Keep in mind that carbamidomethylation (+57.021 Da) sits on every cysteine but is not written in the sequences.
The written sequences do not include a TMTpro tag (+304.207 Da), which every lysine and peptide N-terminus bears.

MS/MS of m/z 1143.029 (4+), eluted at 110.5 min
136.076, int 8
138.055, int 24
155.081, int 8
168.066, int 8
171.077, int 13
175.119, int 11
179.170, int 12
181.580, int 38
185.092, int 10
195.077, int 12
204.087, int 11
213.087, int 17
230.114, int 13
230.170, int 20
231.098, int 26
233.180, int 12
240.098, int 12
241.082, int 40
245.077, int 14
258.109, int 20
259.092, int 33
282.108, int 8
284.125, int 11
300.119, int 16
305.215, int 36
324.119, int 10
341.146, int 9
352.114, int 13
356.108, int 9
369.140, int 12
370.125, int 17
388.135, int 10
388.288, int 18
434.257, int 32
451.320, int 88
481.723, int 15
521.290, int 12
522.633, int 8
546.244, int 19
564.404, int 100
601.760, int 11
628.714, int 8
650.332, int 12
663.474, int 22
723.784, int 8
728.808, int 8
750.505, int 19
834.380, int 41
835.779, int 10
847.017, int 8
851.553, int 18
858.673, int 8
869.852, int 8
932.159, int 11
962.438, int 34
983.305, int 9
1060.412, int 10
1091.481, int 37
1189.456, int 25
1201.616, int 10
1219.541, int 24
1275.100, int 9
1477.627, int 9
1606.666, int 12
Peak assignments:
ion	m/z
y2	564.404
y1	451.320
b5-H3PO4	834.380
internal EE-H2O	241.082
b7-H3PO4	1091.481
intact tag	305.215
b6-H3PO4	962.438
internal EE	259.092
b1	434.257
internal ET	231.098
b7	1189.456
b8-H3PO4	1219.541
y3	663.474
internal QE	258.109
y4	750.505
y5	851.553
internal EEE-H2O	370.125
internal ET-H2O	213.087
internal DE	245.077
internal QE-CO	230.114
b2	521.290
b3	650.332
internal QE-H2O	240.098
b11-H3PO4	1606.666
b6	1060.412
internal EEE	388.135
b10-H3PO4	1477.627
Suggested sequence: ESES(+79.97)DQEQEEEIDMTSEKNDETESTETSVLK 90%
Modified residues: phosphorylation on S4
Chemical formula: C165[13C]21H302N39[15N]6O82PS
Intensity explained: 62%
Bond coverage: 10 of 30
Organism: Homo sapiens

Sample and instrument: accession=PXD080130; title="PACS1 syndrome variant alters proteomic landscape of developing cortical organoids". The sample was sourced from Homo sapiens. Sample details: material: cortical organoids. Proteins were cut into peptides with trypsin. The instrument in this experiment was Orbitrap Fusion Lumos; ions were fragmented by HCD.